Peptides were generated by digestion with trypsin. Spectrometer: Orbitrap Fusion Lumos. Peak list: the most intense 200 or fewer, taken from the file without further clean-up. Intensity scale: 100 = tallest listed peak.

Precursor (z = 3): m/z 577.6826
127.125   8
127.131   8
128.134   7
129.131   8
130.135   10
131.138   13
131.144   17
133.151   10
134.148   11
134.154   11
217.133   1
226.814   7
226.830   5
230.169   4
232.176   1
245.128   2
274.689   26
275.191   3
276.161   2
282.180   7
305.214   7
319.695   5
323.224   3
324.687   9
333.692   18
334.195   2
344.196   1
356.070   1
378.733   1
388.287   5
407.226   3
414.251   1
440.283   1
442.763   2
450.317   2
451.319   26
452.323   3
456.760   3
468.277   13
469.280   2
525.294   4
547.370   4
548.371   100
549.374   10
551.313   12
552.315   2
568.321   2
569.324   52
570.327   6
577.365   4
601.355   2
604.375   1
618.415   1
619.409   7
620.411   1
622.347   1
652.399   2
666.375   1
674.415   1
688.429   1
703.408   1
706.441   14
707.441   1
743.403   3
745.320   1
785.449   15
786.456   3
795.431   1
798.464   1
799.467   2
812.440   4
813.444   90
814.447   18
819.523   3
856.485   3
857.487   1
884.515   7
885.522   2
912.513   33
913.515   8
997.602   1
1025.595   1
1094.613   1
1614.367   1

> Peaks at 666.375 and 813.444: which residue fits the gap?
Observed 147.069, residue mass 147.068, matched to phenylalanine (F).

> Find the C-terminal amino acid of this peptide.
The residue is lysine (K).

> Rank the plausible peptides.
{"[TMTpro]-YTPFVISAPK[TMTpro]": "almost certain"}

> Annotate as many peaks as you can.
tag reporter (127.125), tag reporter (127.131), tag reporter (128.134), tag reporter (129.131), tag reporter (130.135), tag reporter (131.138), tag reporter (131.144), tag reporter (133.151), tag reporter (134.148), tag reporter (134.154), internal PF-CO (217.133), internal PF (245.128), y2++ (274.689), y2++ M+1 (275.191), whole tag (305.214), internal PFV (344.196), a1 (440.283), y1 (451.319), y1 M+1 (452.323), b1 (468.277), b1 M+1 (469.280), y2 (548.371), y2 M+1 (549.374), b2-H2O (551.313), b2-H2O M+1 (552.315), b2 (569.324), b2 M+1 (570.327), y3 (619.409), y3 M+1 (620.411), b3 (666.375), y4-H2O (688.429), y4 (706.441), y4 M+1 (707.441), a4 (785.449), a4 M+1 (786.456), b4-H2O (795.431), b4 (813.444), b4 M+1 (814.447), y5 (819.523), a5 (884.515), a5 M+1 (885.522), b5 (912.513), b5 M+1 (913.515), a6 (997.602), b6 (1025.595), b7-H2O (1094.613)

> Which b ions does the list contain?
b1, b2, b3, b4, b5 and b6.